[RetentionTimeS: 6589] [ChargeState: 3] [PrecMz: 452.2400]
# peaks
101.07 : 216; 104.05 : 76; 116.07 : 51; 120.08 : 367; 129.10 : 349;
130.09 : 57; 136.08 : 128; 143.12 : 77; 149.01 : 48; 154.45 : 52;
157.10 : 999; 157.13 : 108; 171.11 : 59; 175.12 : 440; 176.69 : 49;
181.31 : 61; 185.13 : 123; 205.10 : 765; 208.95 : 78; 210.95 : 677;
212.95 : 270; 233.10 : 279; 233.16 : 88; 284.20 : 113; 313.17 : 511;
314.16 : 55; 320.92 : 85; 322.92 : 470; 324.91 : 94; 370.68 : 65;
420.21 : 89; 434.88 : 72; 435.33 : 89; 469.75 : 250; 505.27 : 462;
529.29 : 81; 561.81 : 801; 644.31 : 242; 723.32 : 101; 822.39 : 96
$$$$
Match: TMLAVVDYMRR - probable
Mods: none
Elemental formula: C58H99N17O16S2
Theoretical neutral mass: 1353.6897 Da
Intensity explained: 50%
Protein match: Serine-protein kinase ATM (ATM, Q13315)
Species: Homo sapiens
Measured neutral mass: 1353.698 Da
Residues the ladder does not order: T1-M2, Y8-R10
Peaks accounted for:
175.12	y1
313.17	y4^2
370.68	y5^2
420.21	y6^2
469.75	y7^2
505.27	y8^2
561.81	y9^2
233.10	b2
723.32	y5-17
822.39	y6-17
205.10	a2
143.12	internal-AV-28
157.13	internal-LA-28
171.11	internal-AV
185.13	internal-LA
284.20	internal-LAV
104.05	immonium M
136.08	immonium Y

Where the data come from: Source organism: Homo sapiens. Conditions of this sample: material: peripheral blood mononuclear cells; treatment: inflammatory stimulation plus dexamethasone; extract: nuclear proteins; method: Q Exactive LC-MS/MS. Enzyme used for proteolysis: trypsin. Fragmented using HCD.